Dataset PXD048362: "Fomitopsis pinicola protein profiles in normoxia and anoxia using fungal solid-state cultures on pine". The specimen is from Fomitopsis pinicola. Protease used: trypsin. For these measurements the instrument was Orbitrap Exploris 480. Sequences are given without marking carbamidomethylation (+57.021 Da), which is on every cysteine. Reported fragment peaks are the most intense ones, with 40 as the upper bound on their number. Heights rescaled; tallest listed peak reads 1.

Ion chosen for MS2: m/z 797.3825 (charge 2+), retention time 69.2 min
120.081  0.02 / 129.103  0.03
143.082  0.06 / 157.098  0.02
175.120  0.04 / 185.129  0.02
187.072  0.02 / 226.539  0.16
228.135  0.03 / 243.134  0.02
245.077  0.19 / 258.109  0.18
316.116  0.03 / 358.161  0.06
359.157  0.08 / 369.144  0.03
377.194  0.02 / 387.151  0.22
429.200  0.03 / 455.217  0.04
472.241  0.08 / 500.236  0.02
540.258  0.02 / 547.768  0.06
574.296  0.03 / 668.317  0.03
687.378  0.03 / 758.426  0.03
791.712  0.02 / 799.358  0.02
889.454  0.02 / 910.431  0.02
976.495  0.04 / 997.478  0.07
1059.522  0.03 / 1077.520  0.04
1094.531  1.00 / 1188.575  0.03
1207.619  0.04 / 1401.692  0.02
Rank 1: AADEIPSIEQYAMR
Confidence: confident, 99%
Mods: none | Monoisotopic mass: 1592.7505 Da | Error: -0.0 ppm | Intensity explained: 79% | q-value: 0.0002
Fragment annotation: 143.082 is b2+ | 175.120 is y1+ | 187.072 is internal AD | 243.134 is internal EI | 245.077 is internal DE | 258.109 is b3+ | 316.116 is internal ADE | 358.161 is internal DEI | 359.157 is a4+ | 369.144 is b4-H2O+ | 377.194 is y3+ | 387.151 is b4+ | 429.200 is internal ADEI | 455.217 is internal DEIP | 472.241 is a5+ | 500.236 is b5+ | 540.258 is y4+ | 547.768 is y9++ | 668.317 is y5+ | 997.478 is y8+ | 1094.531 is y9+ | 1207.619 is y10+